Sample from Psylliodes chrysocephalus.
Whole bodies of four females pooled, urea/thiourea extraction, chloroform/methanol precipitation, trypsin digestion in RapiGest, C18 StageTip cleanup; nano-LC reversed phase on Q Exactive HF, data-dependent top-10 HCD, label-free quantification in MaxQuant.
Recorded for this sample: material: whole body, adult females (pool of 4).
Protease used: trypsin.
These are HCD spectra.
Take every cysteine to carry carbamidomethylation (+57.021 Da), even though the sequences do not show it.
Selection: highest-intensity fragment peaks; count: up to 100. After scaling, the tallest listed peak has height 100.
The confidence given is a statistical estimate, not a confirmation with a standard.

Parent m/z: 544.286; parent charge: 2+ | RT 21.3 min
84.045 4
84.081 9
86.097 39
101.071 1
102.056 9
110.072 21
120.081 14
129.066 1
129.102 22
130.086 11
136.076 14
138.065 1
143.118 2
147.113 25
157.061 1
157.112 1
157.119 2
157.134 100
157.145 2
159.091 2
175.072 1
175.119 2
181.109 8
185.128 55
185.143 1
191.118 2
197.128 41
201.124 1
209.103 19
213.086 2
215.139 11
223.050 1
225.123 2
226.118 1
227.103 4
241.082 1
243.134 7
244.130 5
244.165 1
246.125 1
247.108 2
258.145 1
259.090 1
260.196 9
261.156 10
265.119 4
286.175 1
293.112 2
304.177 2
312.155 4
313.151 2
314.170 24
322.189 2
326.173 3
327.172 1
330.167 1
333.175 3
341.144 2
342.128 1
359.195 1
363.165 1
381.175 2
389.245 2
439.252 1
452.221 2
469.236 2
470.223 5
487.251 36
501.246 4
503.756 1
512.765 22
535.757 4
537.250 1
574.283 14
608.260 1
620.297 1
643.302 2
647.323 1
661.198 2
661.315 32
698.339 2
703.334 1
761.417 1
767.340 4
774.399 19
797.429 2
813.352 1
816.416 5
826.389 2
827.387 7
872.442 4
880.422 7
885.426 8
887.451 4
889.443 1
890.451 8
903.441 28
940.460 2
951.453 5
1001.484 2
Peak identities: 147.113 is y1, 261.156 is y2, 487.251 is y4, 574.283 is y5, 661.315 is y6, 774.399 is y7, 903.441 is y8, 452.221 is y8^2+, 185.128 is b2, 314.170 is b3, 129.102 is y1-H2O, 130.086 is y1-NH3, 244.130 is y2-NH3, 469.236 is y4-H2O, 470.223 is y4-NH3, 643.302 is y6-H2O, 885.426 is y8-H2O, 157.134 is a2, 286.175 is a3, 157.061 is SS-H2O internal, 175.072 is SS internal, 201.124 is LS internal, 215.139 is IE-CO internal, 225.123 is IE-H2O internal, 227.103 is PE internal, 243.134 is IE internal, 312.155 is ELS-H2O internal, 330.167 is ELS internal, 341.144 is PEN internal, 84.045 is imm E-H2O, 84.081 is imm K-NH3, 86.097 is imm L/I, 102.056 is imm E
Likeliest peptide: AIELSSPENK, secure
Modified residues: none
Molecular formula: C46H78N12O18
Theoretical neutral mass: 1086.5557 Da
Protein match: Pulmonary surfactant-associated protein B (PSYICH_LOCUS5570, A0A9P0CT77)
Protein's organism: Psylliodes chrysocephalus
Neutral mass: 1086.557 Da
Another precursor seems to contribute: HALM(+15.99)TWGEK/2 at m/z 544.76, with 209.103 is b2, 322.189 is b3, 333.175 is y3, 767.340 is y6, 880.422 is y7